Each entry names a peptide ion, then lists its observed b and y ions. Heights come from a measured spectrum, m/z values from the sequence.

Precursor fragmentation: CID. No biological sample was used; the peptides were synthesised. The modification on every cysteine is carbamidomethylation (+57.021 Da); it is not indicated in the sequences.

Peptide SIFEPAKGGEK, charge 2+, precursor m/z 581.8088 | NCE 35
(201.123 9) [b2]
(259.650 1) [y5^2+]
(276.155 1) [y2]
(343.695 17) [y7^2+]
(348.192 13) [b3]
(390.198 8) [y4]
(408.217 1) [y8^2+]
(477.234 10) [b4]
(481.751 91) [y9^2+]
(508.756 1) [b10^2+]
(518.293 3) [y5]
(538.293 6) [y10^2+]
(589.330 3) [y6]
(645.324 1) [b6]
(686.383 100) [y7]
(773.419 2) [b7]
(815.426 24) [y8]
(887.462 1) [b9]
(962.494 43) [y9]
(1016.505 5) [b10]

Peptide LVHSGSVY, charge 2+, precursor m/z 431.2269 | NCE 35
(182.081 79) [y1]
(213.160 2) [b2]
(281.150 5) [y2]
(340.690 7) [b7^2+]
(350.219 4) [b3]
(374.685 2) [y7^2+]
(494.272 2) [b5]
(512.235 2) [y5]
(581.304 9) [b6]
(649.294 3) [y6]
(680.373 100) [b7]

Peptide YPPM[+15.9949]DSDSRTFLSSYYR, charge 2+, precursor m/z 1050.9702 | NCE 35
(620.238 12) [b5]
(640.325 50) [y10^2+]
(741.355 75) [y12^2+]
(822.297 38) [b7]
(920.912 88) [y15^2+]
(1036.510 38) [y8]
(1279.643 100) [y10]
(1481.702 38) [y12]

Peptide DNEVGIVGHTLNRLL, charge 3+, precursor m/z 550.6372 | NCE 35
(230.077 9) [b2]
(359.120 15) [b3]
(433.764 2) [y7^2+]
(458.188 16) [b4]
(462.275 17) [y8^2+]
(511.809 40) [y9^2+]
(515.330 11) [y4]
(568.351 7) [y10^2+]
(596.862 100) [y11^2+]
(628.414 4) [y5]
(646.396 67) [y12^2+]
(703.363 2) [b13^2+]
(710.917 58) [y13^2+]
(727.362 3) [b7]
(729.462 2) [y6]
(759.905 8) [b14^2+]
(784.384 1) [b8]

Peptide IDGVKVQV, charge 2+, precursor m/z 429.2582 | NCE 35
(229.118 52) [b2]
(246.145 3) [y2]
(286.140 4) [b3]
(315.203 2) [y6^2+]
(345.213 2) [y3]
(370.719 32) [b7^2+]
(372.716 6) [y7^2+]
(385.208 13) [b4]
(473.308 27) [y4]
(513.303 2) [b5]
(572.377 5) [y5]
(612.372 9) [b6]
(629.398 100) [y6]
(740.430 22) [b7]
(744.425 20) [y7]

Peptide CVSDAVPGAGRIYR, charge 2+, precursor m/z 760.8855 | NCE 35
(347.138 1) [b3]
(445.254 27) [y8^2+]
(451.266 3) [y3]
(462.165 4) [b4]
(494.788 5) [y9^2+]
(530.307 100) [y10^2+]
(533.202 6) [b5]
(535.756 2) [b11^2+]
(587.820 2) [y11^2+]
(631.336 5) [y12^2+]
(632.271 4) [b6]
(664.389 2) [y5]
(680.870 2) [y13^2+]
(729.324 5) [b7]
(735.426 1) [y6]
(792.448 1) [y7]
(889.500 24) [y8]
(988.569 2) [y9]
(1059.606 2) [y10]
(1070.505 2) [b11]
(1346.652 6) [b13]

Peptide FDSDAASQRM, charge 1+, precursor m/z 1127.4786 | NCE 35
(592.287 1) [y5]
(663.324 73) [y6]
(865.383 100) [y8]
(978.428 8) [b9]

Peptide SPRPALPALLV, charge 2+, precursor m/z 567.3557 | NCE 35
(231.170 4) [y2]
(395.732 2) [b8^2+]
(438.246 1) [b4]
(452.274 34) [b9^2+]
(509.283 100) [b5]
(512.344 8) [y5]
(622.367 9) [b6]
(790.457 3) [b8]
(903.541 14) [b9]